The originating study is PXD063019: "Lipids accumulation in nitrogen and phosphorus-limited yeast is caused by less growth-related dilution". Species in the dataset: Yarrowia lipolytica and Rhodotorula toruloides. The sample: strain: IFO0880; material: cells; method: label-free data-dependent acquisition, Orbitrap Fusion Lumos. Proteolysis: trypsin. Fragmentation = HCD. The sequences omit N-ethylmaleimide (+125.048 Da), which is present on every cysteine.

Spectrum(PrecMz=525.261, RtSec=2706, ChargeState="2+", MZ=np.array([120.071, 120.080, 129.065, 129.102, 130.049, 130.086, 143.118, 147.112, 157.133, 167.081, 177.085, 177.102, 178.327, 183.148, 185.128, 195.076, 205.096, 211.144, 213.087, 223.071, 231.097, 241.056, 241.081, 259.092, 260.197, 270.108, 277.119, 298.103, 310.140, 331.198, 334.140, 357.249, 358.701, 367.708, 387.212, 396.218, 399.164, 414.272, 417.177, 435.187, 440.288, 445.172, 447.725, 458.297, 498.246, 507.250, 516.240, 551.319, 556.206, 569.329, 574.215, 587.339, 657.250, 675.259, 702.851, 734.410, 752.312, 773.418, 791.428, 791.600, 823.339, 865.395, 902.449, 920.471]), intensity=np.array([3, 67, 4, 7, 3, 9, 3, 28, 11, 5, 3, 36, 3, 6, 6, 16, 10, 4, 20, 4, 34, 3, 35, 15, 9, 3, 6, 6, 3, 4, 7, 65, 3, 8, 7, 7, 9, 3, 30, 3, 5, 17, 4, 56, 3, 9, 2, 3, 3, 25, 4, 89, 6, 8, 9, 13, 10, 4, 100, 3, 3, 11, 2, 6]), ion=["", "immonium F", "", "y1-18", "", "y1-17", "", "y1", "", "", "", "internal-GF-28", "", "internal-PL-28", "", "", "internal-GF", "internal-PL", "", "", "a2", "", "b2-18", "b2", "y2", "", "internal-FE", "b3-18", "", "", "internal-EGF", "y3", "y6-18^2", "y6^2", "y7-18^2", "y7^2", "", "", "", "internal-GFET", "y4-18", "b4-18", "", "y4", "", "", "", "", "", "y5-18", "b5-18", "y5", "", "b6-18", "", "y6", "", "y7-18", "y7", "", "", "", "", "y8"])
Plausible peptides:
#1 EEGFETPLK (0.99)
Elemental formula: C47H72N10O17; Explained intensity: 78%; Backbone bonds with an ion: 8 of 8; Observed mass: 1048.507 Da; Order not fixed by the main ion series: none